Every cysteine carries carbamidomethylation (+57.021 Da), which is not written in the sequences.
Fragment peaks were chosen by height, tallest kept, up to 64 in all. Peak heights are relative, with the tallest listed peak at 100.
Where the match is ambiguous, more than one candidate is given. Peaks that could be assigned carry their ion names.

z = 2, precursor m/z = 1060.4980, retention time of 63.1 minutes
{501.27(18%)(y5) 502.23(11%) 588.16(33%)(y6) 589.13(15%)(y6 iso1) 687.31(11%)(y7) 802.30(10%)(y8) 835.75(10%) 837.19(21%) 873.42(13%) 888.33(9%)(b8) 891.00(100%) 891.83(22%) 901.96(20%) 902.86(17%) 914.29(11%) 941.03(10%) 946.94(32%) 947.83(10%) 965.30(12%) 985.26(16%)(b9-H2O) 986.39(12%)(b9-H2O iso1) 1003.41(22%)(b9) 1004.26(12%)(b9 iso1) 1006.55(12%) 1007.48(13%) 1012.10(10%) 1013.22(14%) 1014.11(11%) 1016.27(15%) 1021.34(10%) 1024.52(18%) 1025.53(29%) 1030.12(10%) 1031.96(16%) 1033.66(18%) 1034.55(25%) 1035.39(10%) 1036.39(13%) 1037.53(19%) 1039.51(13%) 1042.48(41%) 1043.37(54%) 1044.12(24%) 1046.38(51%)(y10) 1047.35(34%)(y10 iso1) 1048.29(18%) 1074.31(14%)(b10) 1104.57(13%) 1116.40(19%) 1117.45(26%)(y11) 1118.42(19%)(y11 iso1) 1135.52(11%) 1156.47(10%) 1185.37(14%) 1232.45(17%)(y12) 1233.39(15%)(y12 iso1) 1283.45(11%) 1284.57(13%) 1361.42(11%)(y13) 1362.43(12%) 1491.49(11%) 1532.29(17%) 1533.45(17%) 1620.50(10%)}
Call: IQADMAEEDAPFDVSPLSGK
Conf.: 90%
Could also be: -
Molecular formula: C91H142N22O34S | Calculated mass: 2118.9780 Da | Error: +1.6 ppm | Backbone bonds with an ion: 8 of 19

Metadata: enzyme=trypsin. Fragmented using CID. Fragment tolerance: 0.5 m/z.